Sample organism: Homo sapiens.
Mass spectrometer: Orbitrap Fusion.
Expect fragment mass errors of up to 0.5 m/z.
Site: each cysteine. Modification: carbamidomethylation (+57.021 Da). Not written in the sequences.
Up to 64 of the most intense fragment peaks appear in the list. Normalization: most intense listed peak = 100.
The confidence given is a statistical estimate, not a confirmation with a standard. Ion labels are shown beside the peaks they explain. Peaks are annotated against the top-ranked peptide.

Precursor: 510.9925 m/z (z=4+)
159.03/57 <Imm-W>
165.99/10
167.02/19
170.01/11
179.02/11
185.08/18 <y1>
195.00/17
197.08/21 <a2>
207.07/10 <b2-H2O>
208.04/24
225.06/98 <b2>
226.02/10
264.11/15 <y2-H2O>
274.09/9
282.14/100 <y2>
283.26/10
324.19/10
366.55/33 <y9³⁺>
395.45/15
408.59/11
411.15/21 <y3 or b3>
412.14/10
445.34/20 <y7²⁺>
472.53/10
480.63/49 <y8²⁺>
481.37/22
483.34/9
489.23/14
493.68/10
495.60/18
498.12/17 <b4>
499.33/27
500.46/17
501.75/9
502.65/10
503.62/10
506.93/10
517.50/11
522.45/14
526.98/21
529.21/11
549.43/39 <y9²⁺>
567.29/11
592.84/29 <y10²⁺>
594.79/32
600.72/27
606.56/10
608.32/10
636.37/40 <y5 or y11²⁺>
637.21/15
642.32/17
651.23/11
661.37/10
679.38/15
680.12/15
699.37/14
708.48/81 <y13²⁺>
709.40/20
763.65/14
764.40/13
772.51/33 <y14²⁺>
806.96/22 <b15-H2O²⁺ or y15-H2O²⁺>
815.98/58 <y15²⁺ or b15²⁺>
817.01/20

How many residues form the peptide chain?
Peptide length = 18 residues.

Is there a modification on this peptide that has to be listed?
Yes, list a heavy SILAC label on R13 and a heavy SILAC label on R18.

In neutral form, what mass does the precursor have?
Evaluating 4 × (m/z − 1.00728) gives 2039.941 Da.

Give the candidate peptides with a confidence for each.
  SHWSQGSSSHASR[Label:13C(6)15N(4)]PQEPR[Label:13C(6)15N(4)] [99%]